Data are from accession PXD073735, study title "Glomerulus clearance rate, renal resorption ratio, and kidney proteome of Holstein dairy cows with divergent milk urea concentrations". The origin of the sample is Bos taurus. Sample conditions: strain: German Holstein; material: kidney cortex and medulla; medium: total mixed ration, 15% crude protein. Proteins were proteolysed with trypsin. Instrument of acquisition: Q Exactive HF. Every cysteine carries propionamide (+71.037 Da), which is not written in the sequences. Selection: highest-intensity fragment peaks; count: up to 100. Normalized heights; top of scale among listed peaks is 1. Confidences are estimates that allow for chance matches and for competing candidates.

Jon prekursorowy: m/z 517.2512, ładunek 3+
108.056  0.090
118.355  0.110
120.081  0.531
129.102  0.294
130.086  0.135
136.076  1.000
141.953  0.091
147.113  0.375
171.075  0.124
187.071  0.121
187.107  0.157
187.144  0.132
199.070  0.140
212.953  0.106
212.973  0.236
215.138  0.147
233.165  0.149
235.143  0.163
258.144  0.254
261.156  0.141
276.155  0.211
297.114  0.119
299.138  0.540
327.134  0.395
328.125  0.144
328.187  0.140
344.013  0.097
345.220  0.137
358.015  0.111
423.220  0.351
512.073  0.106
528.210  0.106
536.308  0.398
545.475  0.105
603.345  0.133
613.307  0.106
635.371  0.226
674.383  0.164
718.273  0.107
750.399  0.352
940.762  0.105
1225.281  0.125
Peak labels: 120.081 F immonium, 129.102 y1-H2O, 130.086 y1-NH3, 136.076 Y immonium, 147.113 y1, 258.144 y2-H2O, 276.155 y2, 299.138 a2, 327.134 b2, 328.187 internal DVL, 423.220 y3, 536.308 y4, 635.371 y5, 750.399 y6
Peptide matches: {"YYVGDTTDVLFEK": 0.99}
Mods: none
Mass error: -1.9 ppm
Matched intensity: 59%
Bonds covered: 7 of 12
Protein: 3-hydroxyanthranilate 3,4-dioxygenase (HAAO, Q0VCA8)
Position in protein: 118-130
Organism: Bos taurus
Precursor neutral mass: 1548.732 Da
Stretches of unproven order: V3-T7